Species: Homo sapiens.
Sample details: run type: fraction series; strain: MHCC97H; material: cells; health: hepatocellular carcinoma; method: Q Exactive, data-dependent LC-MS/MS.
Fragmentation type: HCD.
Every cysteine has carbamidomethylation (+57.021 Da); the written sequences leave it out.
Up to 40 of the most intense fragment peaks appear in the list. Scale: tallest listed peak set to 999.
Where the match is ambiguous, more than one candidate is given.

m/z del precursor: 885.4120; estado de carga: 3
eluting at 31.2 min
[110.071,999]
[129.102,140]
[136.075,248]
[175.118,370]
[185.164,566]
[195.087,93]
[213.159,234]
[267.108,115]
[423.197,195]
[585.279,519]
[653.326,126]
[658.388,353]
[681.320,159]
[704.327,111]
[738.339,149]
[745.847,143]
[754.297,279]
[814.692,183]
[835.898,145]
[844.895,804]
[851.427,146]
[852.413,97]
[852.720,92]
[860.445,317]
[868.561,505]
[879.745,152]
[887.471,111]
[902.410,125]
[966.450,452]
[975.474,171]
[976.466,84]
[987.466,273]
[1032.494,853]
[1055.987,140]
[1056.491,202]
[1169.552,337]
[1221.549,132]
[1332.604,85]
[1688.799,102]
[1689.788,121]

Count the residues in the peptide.
Length: 24 residues.

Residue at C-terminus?
Arginine [R].

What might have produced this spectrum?
VISDEHGIDPTGTYHGDSDLQLER
Probability correct: 0.99

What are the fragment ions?
175.118 is y1, 658.388 is y5, 860.445 is y7, 975.474 is y8, 1032.494 is y9, 1169.552 is y10, 585.279 is y10++, 1332.604 is y11, 745.847 is y13++, 1688.799 is y15, 844.895 is y15++, 902.410 is y16++, 987.466 is y18++, 1055.987 is y19++, 1221.549 is y22++, 814.692 is y22+++, 213.159 is b2, 681.320 is b6, 738.339 is b7, 851.427 is b8, 966.450 is b9, 835.898 is y15-H2O++, 185.164 is a2, 653.326 is a6, 879.745 is precursor-NH3+++, 195.087 is int. HG, 267.108 is int. EH, 423.197 is int. HGID, 110.071 is H immonium, 136.075 is Y immonium, 1056.491 is y19++ 13C, 1689.788 is y15 13C